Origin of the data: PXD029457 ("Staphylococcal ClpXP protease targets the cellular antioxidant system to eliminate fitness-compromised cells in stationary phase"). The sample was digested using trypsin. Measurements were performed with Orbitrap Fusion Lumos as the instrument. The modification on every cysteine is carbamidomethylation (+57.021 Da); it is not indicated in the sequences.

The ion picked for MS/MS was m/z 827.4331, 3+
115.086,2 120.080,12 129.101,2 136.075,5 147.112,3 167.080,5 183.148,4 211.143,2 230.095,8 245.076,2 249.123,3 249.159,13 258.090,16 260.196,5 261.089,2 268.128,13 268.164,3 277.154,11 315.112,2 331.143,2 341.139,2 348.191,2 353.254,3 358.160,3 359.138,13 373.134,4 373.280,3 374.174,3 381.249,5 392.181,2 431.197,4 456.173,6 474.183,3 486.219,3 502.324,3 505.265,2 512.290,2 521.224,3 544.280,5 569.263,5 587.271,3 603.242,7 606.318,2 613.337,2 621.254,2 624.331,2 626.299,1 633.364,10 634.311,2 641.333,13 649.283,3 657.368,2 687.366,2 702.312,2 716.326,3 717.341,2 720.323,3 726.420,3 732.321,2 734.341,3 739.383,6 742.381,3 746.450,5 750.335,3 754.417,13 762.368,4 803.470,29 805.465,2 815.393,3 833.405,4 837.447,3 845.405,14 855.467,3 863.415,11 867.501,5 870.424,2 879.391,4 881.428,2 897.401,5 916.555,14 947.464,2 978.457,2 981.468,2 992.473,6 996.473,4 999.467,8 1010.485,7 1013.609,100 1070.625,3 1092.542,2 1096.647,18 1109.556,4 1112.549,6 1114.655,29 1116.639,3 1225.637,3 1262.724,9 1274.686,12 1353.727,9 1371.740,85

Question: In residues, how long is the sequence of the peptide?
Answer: 21 amino acid residues.

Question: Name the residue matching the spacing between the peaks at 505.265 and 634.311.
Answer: The observed gap, 129.046, agrees with the residue mass of glutamate (E), 129.043.

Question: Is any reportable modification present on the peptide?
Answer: No modifications to list.

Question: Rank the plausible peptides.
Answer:
#1 LYIDEQTFVPCTPLGIMEILK 98%

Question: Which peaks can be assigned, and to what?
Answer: 147.112 is y1; 260.196 is y2; 373.280 is y3; 502.324 is y4; 633.364 is y5; 746.450 is y6; 803.470 is y7; 916.555 is y8; 1013.609 is y9; 1114.655 is y10; 1274.686 is y11; 1371.740 is y12; 277.154 is b2; 505.265 is b4; 634.311 is b5; 762.368 is b6; 863.415 is b7; 1010.485 is b8; 1109.556 is b9; 129.101 is y1-18; 1096.647 is y10-18; 1353.727 is y12-18; 845.405 is b7-18; 992.473 is b8-18; 249.159 is a2; 606.318 is a5; 183.148 is int(PL-28); 211.143 is int(PL); 230.095 is int(PC-28); 245.076 is int(DE); 249.123 is int(TF); 258.090 is int(PC); 261.089 is int(ME); 268.164 is int(PLG); 348.191 is int(TFV); 358.160 is int(IDE); 359.138 is int(PCT); 373.134 is int(DEQ); 374.174 is int(IME); 381.249 is int(PLGI); 392.181 is int(YID); 431.197 is int(GIME); 474.183 is int(DEQT); 486.219 is int(IDEQ); 512.290 is int(PLGIM); 521.224 is int(YIDE); 626.299 is int(PCTPLG); 641.333 is int(PLGIME); 120.080 is imm(F); 136.075 is imm(Y)

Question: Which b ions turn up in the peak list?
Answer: b2, b4, b5, b6, b7, b8 and b9.

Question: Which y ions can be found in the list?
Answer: y1, y2, y3, y4, y5, y6, y7, y8, y9, y10, y11 and y12.

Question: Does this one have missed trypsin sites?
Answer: No missed sites.

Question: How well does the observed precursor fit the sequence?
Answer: A theoretical m/z of 827.4320 puts the error at +1.3 ppm.